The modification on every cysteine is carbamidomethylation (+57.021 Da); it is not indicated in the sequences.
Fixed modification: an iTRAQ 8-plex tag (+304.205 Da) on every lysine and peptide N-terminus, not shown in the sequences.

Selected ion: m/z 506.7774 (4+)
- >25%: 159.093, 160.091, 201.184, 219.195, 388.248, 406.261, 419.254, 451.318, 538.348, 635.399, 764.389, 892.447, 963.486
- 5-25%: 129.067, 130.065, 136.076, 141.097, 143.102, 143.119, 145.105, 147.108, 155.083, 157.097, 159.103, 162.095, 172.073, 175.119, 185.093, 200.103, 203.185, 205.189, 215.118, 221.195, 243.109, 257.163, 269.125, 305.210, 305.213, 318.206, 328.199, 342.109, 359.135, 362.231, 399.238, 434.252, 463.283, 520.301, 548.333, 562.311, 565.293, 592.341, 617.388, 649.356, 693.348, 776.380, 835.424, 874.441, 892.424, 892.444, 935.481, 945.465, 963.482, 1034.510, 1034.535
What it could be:
#1 TWGDAGAAAGGGIPSK (0.99)
Mods: only the fixed ones
Calculated monoisotopic mass: 2023.0948 Da
Error: -7.1 ppm
Backbone bonds with an ion: 11 of 15
Observed mass: 2023.080 Da
Order taken from the database: A9-I13
Identified fragments:
129.067	internal-AG
157.097	internal-PS-28
159.093	immonium W
172.073	internal-GGG
185.093	internal-PS
200.103	internal-AGA
243.109	internal-AGGG
305.213	cleaved tag
318.206	y3^2
359.135	internal-WGD
406.261	b1
451.318	y1
538.348	y2
592.341	b2
617.388	y3-18
635.399	y3
649.356	b3
764.389	b4
835.424	b5
874.441	b6-18
892.447	b6
945.465	b7-18
963.486	b7
1034.510	b8

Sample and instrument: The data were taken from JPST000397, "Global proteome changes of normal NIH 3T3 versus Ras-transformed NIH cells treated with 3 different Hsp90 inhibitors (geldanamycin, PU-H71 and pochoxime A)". Species of origin: Mus musculus. Experimental condition: material: cultured fibroblast cells; time: 24 h treatment; medium: DMEM with 10% fetal bovine serum; mixed in run: normal NIH-3T3 and Ras-transformed NIH-3T3 cells treated with vehicle (DMSO), geldanamycin, PU-H71 or pochoxime A. Protein cleavage by trypsin. The instrument was TripleTOF 5600.